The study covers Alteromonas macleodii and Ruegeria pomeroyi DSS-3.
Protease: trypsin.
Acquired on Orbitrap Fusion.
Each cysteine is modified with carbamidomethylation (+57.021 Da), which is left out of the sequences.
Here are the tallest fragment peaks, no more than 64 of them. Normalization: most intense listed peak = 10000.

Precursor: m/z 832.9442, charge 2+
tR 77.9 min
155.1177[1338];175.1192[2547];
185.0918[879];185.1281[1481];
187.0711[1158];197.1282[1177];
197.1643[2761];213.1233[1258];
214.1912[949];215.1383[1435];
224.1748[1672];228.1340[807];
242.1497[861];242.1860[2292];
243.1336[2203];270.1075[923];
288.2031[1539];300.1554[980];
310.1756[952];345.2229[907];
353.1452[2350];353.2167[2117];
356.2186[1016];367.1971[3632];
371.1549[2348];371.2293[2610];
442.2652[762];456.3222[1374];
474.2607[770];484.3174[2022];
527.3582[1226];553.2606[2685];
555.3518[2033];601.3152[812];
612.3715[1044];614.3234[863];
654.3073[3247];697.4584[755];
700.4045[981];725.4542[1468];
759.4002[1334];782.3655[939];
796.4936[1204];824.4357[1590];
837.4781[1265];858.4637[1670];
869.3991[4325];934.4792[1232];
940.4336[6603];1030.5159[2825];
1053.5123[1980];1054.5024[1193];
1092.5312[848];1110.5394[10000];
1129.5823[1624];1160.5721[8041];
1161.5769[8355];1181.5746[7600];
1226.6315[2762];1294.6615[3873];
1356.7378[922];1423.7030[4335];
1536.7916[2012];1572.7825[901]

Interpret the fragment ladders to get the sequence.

The precursor sits at m/z 832.9442 with charge 2+, so the neutral mass is 1663.874 Da.

y ions read from the C-terminal end; the starting point is water plus a proton (19.018):
y2 310.1756: +291.1578 = a gap that fits K + Y (order open)
y3 367.1971: +57.0215 = G
y(n) 553.2606: +186.0635 = a gap that fits W, or A + D, or E + G (order open)
y(n) 654.3073: +101.0467 = T
y(n) 782.3655: +128.0582 = Q
y(n) 869.3991: +87.0336 = S
y(n) 940.4336: +71.0345 = A
y(n) 1053.5123: +113.0787 = L/I
y(n) 1110.5394: +57.0271 = G
y(n) 1181.5746: +71.0352 = A
y(n) 1294.6615: +113.0869 = L/I
y(n) 1423.7030: +129.0415 = E
y(n) 1536.7916: +113.0886 = L/I
Mass difference, last y ion to MH+: 128.09 = K

b ions, from the N-terminus, starting at a proton (1.007):
b2 242.1860: +241.1787 = a gap that fits K + L/I (order open)
b3 371.2293: +129.0433 = E
b4 484.3174: +113.0881 = L/I
b5 555.3518: +71.0344 = A
b6 612.3715: +57.0197 = G
b7 725.4542: +113.0827 = L/I
b8 796.4936: +71.0394 = A

From these steps alone: KLELAGLASQT{186.0635}G{291.1578}. Leu and Ile weigh the same, so both are written L.

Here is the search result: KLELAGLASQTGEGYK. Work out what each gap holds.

186.0635: GE, 186.064 by calculation
291.1578: YK, 291.158 by calculation
Its calculated mass is 1663.878 Da, and the precursor gives 1663.874.

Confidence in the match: 99%
Interpreted peaks:
mz,ion
310.1756,y2 +YK
367.1971,y3 +G
553.2606,y5 +GE
654.3073,y6 +T
782.3655,y7 +Q
869.3991,y8 +S
940.4336,y9 +A
1053.5123,y10 +L
1110.5394,y11 +G
1181.5746,y12 +A
1294.6615,y13 +L
1423.7030,y14 +E
1536.7916,y15 +L
242.1860,b2 +KL
371.2293,b3 +E
484.3174,b4 +L
555.3518,b5 +A
612.3715,b6 +G
725.4542,b7 +L
796.4936,b8 +A
442.2652,b9++ +S
1092.5312,y11-H2O
224.1748,b2-H2O
353.2167,b3-H2O
214.1912,a2
527.3582,a5
697.4584,a7
824.4357,precursor-NH3++
185.1281,int LA
187.0711,int GE
215.1383,int LE-CO
242.1497,int LAG
243.1336,int LE
356.2186,int LEL
Probable co-eluting peptide: KISYINAHGTSTPVGDVGEVEAVR [z=3] - y1 175.1192, y3 345.2229, y7 759.4002, y8 858.4637, y10 1030.5159, y11 1129.5823, y12 1226.6315, y16 1572.7825